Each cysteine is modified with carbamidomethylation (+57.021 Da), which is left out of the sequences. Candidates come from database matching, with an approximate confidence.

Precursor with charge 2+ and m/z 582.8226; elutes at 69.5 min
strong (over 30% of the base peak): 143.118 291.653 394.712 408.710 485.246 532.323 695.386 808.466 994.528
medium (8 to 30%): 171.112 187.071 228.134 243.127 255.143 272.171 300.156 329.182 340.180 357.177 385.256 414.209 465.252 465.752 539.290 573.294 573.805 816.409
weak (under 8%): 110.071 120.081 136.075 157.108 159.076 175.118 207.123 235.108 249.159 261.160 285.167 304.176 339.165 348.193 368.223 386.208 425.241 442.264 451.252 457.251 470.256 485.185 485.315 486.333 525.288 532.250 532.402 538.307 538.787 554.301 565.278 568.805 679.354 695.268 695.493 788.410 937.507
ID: GLGELYFLPR
Posterior probability: 99%
Formula: C56H85N13O14; Precursor mass error: -2.8 ppm; Share of listed intensity explained: 46%; Backbone bonds with an ion: 8 of 9; Order taken from the database: G1-L2
Peak identities: 120.081 -> F immonium, 136.075 -> Y immonium, 143.118 -> a2, 157.108 -> y1-H2O, 159.076 -> internal GE-CO, 171.112 -> b2, 175.118 -> y1, 187.071 -> internal GE, 228.134 -> b3, 255.143 -> y2-NH3, 261.160 -> internal FL, 272.171 -> y2, 300.156 -> internal LGE, 329.182 -> a4, 339.165 -> b4-H2O, 348.193 -> y5++, 357.177 -> b4, 368.223 -> y3-NH3, 385.256 -> y3, 442.264 -> a5, 470.256 -> b5, 532.323 -> y4, 695.386 -> y5, 808.466 -> y6, 937.507 -> y7, 994.528 -> y8

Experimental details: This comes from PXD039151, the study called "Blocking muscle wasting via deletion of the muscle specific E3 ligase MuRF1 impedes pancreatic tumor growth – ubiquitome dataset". Organism of origin: Mus musculus. Sample details: material: tibialis anterior muscle (pooled); extract: diGly (K-ε-GG) ubiquitin remnant peptide enrichment. Cleavage enzyme: trypsin. How were the spectra acquired? On Orbitrap Fusion Lumos, using HCD.